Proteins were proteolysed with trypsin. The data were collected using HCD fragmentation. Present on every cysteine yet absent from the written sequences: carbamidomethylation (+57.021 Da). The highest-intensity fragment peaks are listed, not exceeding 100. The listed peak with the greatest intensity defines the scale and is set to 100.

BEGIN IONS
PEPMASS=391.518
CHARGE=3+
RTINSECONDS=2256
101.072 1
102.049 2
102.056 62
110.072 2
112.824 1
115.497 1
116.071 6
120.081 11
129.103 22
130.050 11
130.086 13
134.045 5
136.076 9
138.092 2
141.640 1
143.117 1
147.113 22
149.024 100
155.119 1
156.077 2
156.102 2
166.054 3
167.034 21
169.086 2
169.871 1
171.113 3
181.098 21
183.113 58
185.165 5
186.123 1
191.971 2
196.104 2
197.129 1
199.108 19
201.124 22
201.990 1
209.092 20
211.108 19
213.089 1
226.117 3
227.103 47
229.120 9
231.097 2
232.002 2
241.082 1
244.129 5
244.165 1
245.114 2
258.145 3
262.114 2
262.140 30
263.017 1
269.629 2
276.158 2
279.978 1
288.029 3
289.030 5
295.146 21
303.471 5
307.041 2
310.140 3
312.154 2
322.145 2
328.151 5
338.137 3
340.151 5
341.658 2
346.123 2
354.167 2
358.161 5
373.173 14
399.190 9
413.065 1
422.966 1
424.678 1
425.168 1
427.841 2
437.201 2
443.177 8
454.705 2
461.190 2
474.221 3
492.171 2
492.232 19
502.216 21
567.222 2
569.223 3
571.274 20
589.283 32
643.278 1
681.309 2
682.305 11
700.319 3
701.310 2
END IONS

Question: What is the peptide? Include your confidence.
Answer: EVEPEPTEDK - 0.99

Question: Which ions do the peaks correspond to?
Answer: a1 = 102.056, y5 = 589.283, y2 = 262.140, a2 = 201.124, y1-H2O = 129.103, y1 = 147.113, y5 2+ = 295.146, y5-H2O = 571.274, b2-H2O = 211.108, y4 = 492.232, y3-H2O = 373.173, y1-NH3 = 130.086, b2 = 229.120, y7-H2O 2+ = 399.190, int PTED = 443.177, y2-H2O = 244.129, int EPT = 328.151, b3 = 358.161, b3-H2O = 340.151, y6-H2O = 700.319, int EPT-H2O = 310.140, y4-H2O = 474.221, y2-NH3 = 245.114, b6 = 681.309, int TED = 346.123, b4-H2O = 437.201

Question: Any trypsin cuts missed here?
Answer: Missed cleavages: none.

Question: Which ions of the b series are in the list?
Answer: b2, b3 and b6.

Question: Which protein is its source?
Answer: Eukaryotic translation initiation factor 2 subunit 2 (EIF2S2, P20042), residues 43 to 52.